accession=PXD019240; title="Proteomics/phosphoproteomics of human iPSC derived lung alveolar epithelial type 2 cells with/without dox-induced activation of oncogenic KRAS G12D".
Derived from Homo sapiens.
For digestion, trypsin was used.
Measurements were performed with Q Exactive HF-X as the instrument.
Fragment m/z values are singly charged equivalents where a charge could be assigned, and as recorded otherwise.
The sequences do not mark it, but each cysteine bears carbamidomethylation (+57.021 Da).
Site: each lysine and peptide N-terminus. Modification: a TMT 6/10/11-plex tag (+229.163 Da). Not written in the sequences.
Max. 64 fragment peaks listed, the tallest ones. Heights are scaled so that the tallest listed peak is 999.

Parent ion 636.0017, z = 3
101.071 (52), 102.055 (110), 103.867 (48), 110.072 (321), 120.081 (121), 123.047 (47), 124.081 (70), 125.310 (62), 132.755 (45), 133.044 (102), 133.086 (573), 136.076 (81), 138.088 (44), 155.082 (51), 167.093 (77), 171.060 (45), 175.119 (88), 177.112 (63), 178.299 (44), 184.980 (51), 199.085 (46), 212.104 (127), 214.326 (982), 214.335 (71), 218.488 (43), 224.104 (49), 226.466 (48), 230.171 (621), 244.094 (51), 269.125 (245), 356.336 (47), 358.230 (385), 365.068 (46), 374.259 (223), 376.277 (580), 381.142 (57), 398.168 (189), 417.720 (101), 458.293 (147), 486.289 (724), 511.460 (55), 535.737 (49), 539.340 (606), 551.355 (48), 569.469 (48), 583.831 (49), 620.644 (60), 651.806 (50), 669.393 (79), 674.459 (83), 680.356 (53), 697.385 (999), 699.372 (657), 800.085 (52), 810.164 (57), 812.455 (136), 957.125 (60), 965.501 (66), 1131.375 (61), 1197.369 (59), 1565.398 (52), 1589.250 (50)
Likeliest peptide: QQPNPGNELCYK
Conf.: 99%
PTMs: only the fixed ones | Formula: C77[13C]8H134N20[15N]2O25S | Error: +0.7 ppm | Matched intensity: 59% | Backbone bonds with an ion: 8 of 11 | From protein: Tubulin--tyrosine ligase-like protein 12 (TTLL12, Q14166) | Taxon: Homo sapiens | Observed mass: 1904.983 Da
Annotation:
101.071 52 imm(Q)
102.055 110 imm(E)
103.867 48 ?
110.072 321 ?
120.081 121 ?
123.047 47 ?
124.081 70 ?
125.310 62 ?
132.755 45 ?
133.044 102 imm(C(cam))
133.086 573 ?
136.076 81 imm(Y)
138.088 44 ?
155.082 51 PG internal
167.093 77 ?
171.060 45 ?
175.119 88 ?
177.112 63 ?
178.299 44 ?
184.980 51 ?
199.085 46 ?
212.104 127 PN internal
214.326 982 ?
214.335 71 ?
218.488 43 ?
224.104 49 ?
226.466 48 ?
230.171 621 whole tag
244.094 51 NE internal
269.125 245 NPG internal
356.336 47 ?
358.230 385 b1
365.068 46 ?
374.259 223 ?
376.277 580 y1
381.142 57 ?
398.168 189 PGNE internal
417.720 101 ?
458.293 147 a2
486.289 724 b2
511.460 55 ?
535.737 49 ?
539.340 606 y2
551.355 48 ?
569.469 48 ?
583.831 49 ?
620.644 60 ?
651.806 50 ?
669.393 79 a4
674.459 83 ?
680.356 53 b4-NH3
697.385 999 b4
699.372 657 y3
800.085 52 ?
810.164 57 ?
812.455 136 y4
957.125 60 ?
965.501 66 b7
1131.375 61 ?
1197.369 59 ?
1565.398 52 ?
1589.250 50 ?